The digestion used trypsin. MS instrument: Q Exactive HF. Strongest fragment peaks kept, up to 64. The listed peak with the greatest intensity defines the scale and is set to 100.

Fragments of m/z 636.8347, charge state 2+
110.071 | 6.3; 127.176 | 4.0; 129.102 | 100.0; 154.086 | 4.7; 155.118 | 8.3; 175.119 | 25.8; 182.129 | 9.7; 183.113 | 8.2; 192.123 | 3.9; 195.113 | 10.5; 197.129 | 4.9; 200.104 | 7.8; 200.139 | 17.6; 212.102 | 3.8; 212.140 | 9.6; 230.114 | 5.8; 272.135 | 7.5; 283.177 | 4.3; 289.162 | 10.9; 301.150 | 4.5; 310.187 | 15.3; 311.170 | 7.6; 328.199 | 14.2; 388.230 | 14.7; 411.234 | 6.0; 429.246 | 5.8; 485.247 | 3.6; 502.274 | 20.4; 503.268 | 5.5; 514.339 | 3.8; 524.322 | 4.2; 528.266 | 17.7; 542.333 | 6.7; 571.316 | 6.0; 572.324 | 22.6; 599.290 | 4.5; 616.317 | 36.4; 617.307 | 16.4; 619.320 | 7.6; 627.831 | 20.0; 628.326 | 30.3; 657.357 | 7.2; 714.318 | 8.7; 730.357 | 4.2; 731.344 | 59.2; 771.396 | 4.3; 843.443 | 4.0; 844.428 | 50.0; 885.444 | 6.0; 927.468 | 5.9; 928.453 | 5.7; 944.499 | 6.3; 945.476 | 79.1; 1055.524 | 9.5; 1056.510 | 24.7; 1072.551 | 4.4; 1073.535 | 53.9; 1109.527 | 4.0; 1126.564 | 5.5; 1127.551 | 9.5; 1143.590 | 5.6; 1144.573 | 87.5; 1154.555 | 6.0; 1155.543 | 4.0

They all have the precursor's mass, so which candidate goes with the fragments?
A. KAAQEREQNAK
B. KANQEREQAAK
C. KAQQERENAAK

The answer is C, KAQQERENAAK.

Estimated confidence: 0.99
Peak assignments: 129.102 (y1-H2O), 182.129 (b2-H2O), 183.113 (b2-NH3), 200.104 (int. AQ), 200.139 (b2), 310.187 (b3-H2O), 311.170 (b3-NH3), 328.199 (b3), 528.266 (b9++), 627.831 (parent-H2O++), 628.326 (parent-NH3++), 927.468 (y8-H2O), 928.453 (y8-NH3), 945.476 (y8), 1055.524 (b9), 1056.510 (y9-NH3), 1073.535 (y9), 1109.527 (b10-NH3), 1126.564 (b10), 1127.551 (y10-NH3), 1144.573 (y10)